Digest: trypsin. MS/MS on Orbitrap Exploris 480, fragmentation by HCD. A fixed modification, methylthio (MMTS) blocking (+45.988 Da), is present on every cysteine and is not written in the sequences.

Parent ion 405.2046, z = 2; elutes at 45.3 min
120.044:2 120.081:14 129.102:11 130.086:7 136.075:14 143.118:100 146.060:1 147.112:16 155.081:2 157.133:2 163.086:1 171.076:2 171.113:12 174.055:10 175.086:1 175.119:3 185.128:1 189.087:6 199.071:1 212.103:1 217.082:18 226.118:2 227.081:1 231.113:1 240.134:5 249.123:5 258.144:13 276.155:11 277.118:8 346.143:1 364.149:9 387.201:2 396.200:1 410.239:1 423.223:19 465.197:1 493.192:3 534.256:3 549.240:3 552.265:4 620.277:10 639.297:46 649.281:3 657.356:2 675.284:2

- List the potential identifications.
  GLSEFEK
Estimated probability: 95%

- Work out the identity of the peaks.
  y1	147.112
y2	276.155
y3	423.223
y4	552.265
y5	639.297
b2	171.113
b3	258.144
b5	534.256
y1-H2O	129.102
y1-NH3	130.086
b3-H2O	240.134
a2	143.118
prec-H2O^2+	396.200
internal-SE-CO	189.087
internal-SE-H2O	199.071
internal-SE	217.082
internal-EF-CO	249.123
internal-EF	277.118
internal-SEF	364.149
internal-SEFE	493.192
imm(F)	120.081

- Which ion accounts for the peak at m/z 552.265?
  mz=552.265; ion=y4; description=the last 4 residues (EFEK), charge 1+